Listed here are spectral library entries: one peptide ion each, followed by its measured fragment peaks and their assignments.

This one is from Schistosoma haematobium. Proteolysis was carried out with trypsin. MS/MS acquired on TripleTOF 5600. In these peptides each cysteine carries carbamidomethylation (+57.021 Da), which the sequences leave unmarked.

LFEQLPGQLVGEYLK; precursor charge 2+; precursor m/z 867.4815
BEGIN PEAKS
86.0980[9] <L/I immonium>
120.0823[11] <F immonium>
214.1525[5] <int. QL-CO>
233.1682[19] <a2+>
240.1036[15] <int. EQ-H2O>
242.1481[8] <int. QL>
249.1265[7] <int. FE-CO>
258.1099[11] <int. EQ>
260.2023[7] <y2+>
261.1622[24] <b2+>
277.1186[8] <int. FE>
283.1417[22] <int. PGQ>
301.2315[5]
353.1840[8] <int. EQL-H2O>
368.2309[5]
371.1895[6] <int. EQL>
390.2003[12] <b3+>
396.2255[12] <int. QLPG>
405.1807[14] <int. FEQ>
407.2289[7]
423.2652[6] <y3+>
467.2933[5]
490.2681[5] <a4+>
495.2851[7] <y9-NH3++>
518.2653[15] <b4+>
562.2862[5]
586.3245[6]
603.3574[5] <a5+>
609.3239[17] <y5+>
609.3451[7]
614.3276[7] <b5-NH3+>
631.3425[11] <b5+>
675.3655[5]
821.4755[10] <y7+>
844.4236[11]
1006.5614[7] <y9+>
1103.6160[100] <y10+>
1104.6437[12]
1216.6870[9] <y11+>
1344.7672[5] <y12+>
END PEAKS
Match confidence: confident, 99%